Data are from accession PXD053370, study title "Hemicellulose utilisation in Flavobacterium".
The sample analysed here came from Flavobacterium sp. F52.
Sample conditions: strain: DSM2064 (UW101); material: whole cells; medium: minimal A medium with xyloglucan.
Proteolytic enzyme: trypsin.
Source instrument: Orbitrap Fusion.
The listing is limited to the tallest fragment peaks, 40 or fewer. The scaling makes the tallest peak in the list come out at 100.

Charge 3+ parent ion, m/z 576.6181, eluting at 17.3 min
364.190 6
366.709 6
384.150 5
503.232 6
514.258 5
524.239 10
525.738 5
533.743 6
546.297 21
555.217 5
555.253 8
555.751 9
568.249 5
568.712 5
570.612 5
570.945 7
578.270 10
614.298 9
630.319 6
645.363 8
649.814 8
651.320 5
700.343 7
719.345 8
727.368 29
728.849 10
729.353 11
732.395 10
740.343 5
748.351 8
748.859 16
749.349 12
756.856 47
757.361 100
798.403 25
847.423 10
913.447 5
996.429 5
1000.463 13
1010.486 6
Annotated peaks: 546.297 y4; 645.363 y5; 732.395 y6; 366.709 y6^2; 847.423 y7; 1010.486 y8; 756.856 y13^2; 996.429 b9; 719.345 y12-18^2; 748.351 y13-17^2; 700.343 b7-18; 570.612 precursor-18^3; 570.945 precursor-17^3
Candidates:
* SKGPNSFYDSVENRK - 0.90
Modified residues: none
Chemical formula: C74H114N22O26
Share of listed intensity explained: 30%
Cleavages seen: 6 of 14
Another precursor seems to contribute: TIGGTANLSDAPPRDDK [z=3] - 630.319 y5; 727.368 y6; 798.403 y7; 1000.463 y9